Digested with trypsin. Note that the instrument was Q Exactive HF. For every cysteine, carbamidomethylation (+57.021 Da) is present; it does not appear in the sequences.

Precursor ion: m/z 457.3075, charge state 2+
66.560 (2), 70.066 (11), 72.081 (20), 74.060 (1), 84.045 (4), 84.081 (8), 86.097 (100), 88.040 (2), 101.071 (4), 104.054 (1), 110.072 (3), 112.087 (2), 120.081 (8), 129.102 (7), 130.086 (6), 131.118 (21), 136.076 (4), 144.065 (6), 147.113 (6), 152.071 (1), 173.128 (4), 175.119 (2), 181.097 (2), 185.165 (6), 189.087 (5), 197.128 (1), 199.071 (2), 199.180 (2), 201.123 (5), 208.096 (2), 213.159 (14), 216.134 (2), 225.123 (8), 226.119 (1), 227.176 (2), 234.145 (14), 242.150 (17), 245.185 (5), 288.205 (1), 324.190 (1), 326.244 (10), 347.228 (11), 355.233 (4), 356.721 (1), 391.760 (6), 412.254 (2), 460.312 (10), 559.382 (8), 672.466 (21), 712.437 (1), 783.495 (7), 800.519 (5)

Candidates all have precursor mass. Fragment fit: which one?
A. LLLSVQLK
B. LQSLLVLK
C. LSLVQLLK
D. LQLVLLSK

LQLVLLSK, choice D.

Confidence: confident, 99%
Fragment matches: immonium V (72.081); immonium Q-NH3 (84.045); immonium K-NH3 (84.081); immonium L/I (86.097); immonium Q (101.071); y1-H2O (129.102); y1-NH3 (130.086); y1 (147.113); int. LS-CO (173.128); int. LV-CO (185.165); int. LL-CO (199.180); int. LS (201.123); int. LV (213.159); y2-H2O (216.134); b2-NH3 (225.123); int. LL (227.176); y2 (234.145); b2 (242.150); int. LVL (326.244); y3 (347.228); b3 (355.233); y7-H2O++ (391.760); y4 (460.312); y5 (559.382); y6 (672.466); y7-NH3 (783.495); y7 (800.519)